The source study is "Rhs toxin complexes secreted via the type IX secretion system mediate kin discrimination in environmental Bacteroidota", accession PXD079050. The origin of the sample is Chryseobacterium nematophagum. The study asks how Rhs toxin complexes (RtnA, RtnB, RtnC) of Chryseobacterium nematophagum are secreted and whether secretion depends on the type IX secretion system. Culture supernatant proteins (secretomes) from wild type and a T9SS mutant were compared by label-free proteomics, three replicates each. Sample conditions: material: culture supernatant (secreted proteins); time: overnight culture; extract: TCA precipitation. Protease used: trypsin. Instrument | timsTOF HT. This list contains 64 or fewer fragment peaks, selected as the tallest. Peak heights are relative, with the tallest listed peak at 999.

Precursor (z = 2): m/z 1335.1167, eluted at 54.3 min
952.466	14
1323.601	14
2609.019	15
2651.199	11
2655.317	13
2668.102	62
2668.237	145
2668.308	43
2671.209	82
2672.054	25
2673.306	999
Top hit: N[Deamidated]GETTLEGDLIAMGDPNSVTTYNQK
Confidence in the match: 30%
Annotated peaks: y12+ = 1323.601